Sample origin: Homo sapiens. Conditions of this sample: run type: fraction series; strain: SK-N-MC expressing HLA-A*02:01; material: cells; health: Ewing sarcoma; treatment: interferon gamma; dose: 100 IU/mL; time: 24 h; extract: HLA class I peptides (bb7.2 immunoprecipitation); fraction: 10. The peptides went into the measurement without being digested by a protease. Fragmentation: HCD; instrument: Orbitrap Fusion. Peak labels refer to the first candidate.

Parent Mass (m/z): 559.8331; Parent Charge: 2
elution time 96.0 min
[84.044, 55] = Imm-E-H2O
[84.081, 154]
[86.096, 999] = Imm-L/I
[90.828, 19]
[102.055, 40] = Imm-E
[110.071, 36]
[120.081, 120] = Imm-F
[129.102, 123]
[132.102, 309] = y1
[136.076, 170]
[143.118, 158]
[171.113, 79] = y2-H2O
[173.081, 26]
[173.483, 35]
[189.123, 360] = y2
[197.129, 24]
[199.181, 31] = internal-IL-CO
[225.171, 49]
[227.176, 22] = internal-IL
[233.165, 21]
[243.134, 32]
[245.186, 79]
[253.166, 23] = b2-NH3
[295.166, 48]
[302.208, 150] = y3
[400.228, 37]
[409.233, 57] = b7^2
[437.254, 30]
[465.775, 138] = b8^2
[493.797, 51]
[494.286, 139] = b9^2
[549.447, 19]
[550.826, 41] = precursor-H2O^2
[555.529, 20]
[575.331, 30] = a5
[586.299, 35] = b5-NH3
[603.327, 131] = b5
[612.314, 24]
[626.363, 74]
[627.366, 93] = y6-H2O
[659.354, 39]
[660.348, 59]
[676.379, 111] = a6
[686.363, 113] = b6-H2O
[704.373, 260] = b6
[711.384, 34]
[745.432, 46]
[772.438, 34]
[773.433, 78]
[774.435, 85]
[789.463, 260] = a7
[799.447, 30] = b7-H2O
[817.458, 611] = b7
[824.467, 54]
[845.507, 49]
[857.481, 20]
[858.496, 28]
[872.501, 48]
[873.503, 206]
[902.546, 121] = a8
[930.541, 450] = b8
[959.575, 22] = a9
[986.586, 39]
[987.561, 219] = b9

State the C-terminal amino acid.
Leucine or isoleucine, L/I.

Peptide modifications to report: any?
None.

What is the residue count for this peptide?
It contains 10 residues.

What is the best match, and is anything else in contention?
RLFGETILGL
Est. probability: 0.99

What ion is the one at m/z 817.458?
m/z: 817.458 | Ion: b7 | Description: the first 7 residues (RLFGETI), charge 1+

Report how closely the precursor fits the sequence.
Against the calculated m/z of 559.8320, the error is +1.9 ppm.

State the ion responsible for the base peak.
mz=86.096; ion=Imm-L/I; description=the immonium ion of leucine or isoleucine

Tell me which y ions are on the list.
y1, y2 and y3.